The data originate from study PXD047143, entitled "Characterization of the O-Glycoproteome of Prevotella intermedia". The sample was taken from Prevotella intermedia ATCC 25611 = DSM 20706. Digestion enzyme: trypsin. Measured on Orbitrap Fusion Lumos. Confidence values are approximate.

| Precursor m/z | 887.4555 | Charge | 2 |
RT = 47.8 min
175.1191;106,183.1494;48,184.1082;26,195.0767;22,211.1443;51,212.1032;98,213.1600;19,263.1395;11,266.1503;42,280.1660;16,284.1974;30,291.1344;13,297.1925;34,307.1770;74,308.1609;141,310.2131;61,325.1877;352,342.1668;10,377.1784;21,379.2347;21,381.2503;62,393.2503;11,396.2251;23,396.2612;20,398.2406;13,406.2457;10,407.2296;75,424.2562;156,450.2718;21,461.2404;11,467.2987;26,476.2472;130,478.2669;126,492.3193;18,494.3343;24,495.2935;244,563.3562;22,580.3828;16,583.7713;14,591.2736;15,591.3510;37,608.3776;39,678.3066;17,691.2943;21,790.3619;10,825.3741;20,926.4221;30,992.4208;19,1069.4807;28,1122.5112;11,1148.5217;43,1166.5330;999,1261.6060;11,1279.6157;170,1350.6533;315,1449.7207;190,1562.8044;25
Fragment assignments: 175.1191 y1, 377.1784 y3, 476.2472 y4, 591.2736 y5, 678.3066 y6, 825.3741 y7, 926.4221 y8, 1069.4807 y9, 1166.5330 y10, 583.7713 y10 2+, 1279.6157 y11, 1350.6533 y12, 1449.7207 y13, 1562.8044 y14, 212.1032 b2, 325.1877 b3, 424.2562 b4, 495.2935 b5, 608.3776 b6, 1148.5217 y10-H2O, 1261.6060 y11-H2O, 195.0767 b2-NH3, 307.1770 b3-H2O, 308.1609 b3-NH3, 406.2457 b4-H2O, 407.2296 b4-NH3, 478.2669 b5-NH3, 591.3510 b6-NH3, 184.1082 a2, 297.1925 a3, 396.2612 a4, 467.2987 a5, 580.3828 a6, 183.1494 int. PI-CO, 211.1443 int. PI, 213.1600 int. IV, 284.1974 int. IVA, 310.2131 int. PIV, 342.1668 int. PE[+14.0157]T, 381.2503 int. PIVA, 494.3343 int. PIVAL, 691.2943 int. PE[+14.0157]TFSD
Best candidate: NPIVALPE[+14.0157]TFSDVSDR
Est. probability: 90%
Molecular formula: C78H124N20O27
Calculated mass: 1772.8945 Da
Matched intensity: 94%
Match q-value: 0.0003
Observed mass: 1772.896 Da